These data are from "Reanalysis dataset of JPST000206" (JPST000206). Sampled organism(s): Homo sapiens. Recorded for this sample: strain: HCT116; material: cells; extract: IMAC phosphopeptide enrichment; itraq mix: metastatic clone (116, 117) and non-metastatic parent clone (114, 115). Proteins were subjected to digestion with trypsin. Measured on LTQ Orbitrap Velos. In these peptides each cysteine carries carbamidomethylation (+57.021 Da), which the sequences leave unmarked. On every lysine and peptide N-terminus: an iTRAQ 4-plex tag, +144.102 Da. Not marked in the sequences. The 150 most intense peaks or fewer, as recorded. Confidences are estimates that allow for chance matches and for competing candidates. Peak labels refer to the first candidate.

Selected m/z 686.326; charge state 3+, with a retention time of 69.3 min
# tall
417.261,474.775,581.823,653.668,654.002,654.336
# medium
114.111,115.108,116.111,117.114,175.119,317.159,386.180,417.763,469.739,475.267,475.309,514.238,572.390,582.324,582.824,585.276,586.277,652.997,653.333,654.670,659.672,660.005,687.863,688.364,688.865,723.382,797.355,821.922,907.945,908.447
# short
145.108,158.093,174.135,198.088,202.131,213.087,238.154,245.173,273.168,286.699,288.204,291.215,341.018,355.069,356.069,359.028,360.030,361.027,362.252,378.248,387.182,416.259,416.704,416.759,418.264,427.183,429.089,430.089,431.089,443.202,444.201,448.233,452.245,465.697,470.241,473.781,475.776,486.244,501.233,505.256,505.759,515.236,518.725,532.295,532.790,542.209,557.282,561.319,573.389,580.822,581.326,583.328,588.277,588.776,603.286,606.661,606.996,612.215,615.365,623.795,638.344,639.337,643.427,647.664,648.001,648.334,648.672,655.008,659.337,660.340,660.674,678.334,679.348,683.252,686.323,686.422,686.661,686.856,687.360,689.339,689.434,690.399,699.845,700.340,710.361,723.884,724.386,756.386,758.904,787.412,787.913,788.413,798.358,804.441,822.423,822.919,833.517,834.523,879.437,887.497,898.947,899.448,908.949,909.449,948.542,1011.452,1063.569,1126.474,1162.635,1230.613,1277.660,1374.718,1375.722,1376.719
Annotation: 175.119 = y1 +R; 288.204 = y2 +L; 448.233 = y3 +C; 561.319 = y4 +L; 833.517 = y5 +K; 417.261 = y5(2+); 948.542 = y6 +D; 474.775 = y6(2+); 1063.569 = y7 +D; 1162.635 = y8 +V; 581.823 = y8(2+); 1277.660 = y9 +D; 639.337 = y9(2+); 1374.718 = y10 +P; 723.382 = y11(2+) +A; 758.904 = y12(2+) +A; 787.412 = y13(2+) +G; 202.131 = b1 +G; 317.159 = b2 +D; 612.215 = b5 +S[+79.9663]GA; 683.252 = b6 +A; 158.093 = y1-17; 679.348 = y10-17(2+); 821.922 = y14-98(2+); 879.437 = y15-98(2+); 386.180 = b3-98; 443.202 = b4-98; 514.238 = b5-98; 585.276 = b6-98; 797.355 = b8-98; 1011.452 = b10-98; 1126.474 = b11-98; 699.845 = b12-98(2+); 756.386 = b13-98(2+); 174.135 = a1; 653.668 = prec-98(3+); 686.323 = prec(3+); 213.087 = internal PD; 427.183 = internal PDVD; 542.209 = internal PDVDD; 145.108 = intact tag; 114.111 = reporter ion; 115.108 = reporter ion; 116.111 = reporter ion; 117.114 = reporter ion; 387.182 = b3-98 13C; 417.763 = y5(2+) 13C; 418.264 = y5(2+) 13C2; 444.201 = b4-98 13C; 515.236 = b5-98 13C; 582.324 = y8(2+) 13C; 582.824 = y8(2+) 13C2; 583.328 = y8(2+) 13C3; 586.277 = b6-98 13C; 654.002 = prec-98(3+) 13C; 654.336 = prec-98(3+) 13C2; 654.670 = prec-98(3+) 13C3; 686.661 = prec(3+) 13C; 700.340 = b12-98(2+) 13C; 723.884 = y11(2+) 13C; 724.386 = y11(2+) 13C2; 787.913 = y13(2+) 13C; 788.413 = y13(2+) 13C2; 798.358 = b8-98 13C; 822.423 = y14-98(2+) 13C; 822.919 = y14-98(2+) 13C2; 834.523 = y5 13C; 1375.722 = y10 13C; 1376.719 = y10 13C2
Peptide call: GDS[+79.9663]GAAPDVDDKLCLR
Posterior probability: 0.99
Competing matches: nothing close
Molecular formula: C76[13C]6H138N23[15N]2O32PS
Explained intensity: 70%
Bonds covered: 15 of 15
From protein: TP53-binding protein 1 (TP53BP1, Q12888)
Position in protein: 973-988
Organism: Homo sapiens
Precursor neutral mass: 2055.956 Da